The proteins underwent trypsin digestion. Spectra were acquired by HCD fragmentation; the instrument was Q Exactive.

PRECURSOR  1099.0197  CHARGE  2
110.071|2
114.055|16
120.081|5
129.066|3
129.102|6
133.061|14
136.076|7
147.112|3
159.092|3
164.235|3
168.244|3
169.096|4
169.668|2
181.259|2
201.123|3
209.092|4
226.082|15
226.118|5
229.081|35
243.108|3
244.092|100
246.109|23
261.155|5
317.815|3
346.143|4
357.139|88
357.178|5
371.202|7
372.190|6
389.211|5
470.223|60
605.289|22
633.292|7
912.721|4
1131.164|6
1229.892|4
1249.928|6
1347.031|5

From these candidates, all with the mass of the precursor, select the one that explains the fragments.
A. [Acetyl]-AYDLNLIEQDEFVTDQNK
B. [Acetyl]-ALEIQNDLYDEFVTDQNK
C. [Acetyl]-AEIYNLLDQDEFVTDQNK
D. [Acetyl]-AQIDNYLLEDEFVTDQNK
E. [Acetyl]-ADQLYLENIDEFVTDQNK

[Acetyl]-ADQLYLENIDEFVTDQNK, candidate E. The matched b and y ions number 5 for A, 5 for B, 6 for C, 6 for D and 9 for E.

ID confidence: very strong, 99%
Identified fragments: 114.055 b1 | 120.081 immonium F | 129.102 y1-H2O | 136.076 immonium Y | 147.112 y1 | 201.123 internal-VT | 229.081 b2 | 243.108 internal-QN | 244.092 internal-DQ | 261.155 y2 | 357.139 b3 | 357.178 internal-DQL | 371.202 y3-H2O | 372.190 y3-NH3 | 389.211 y3 | 470.223 b4 | 605.289 y5 | 633.292 b5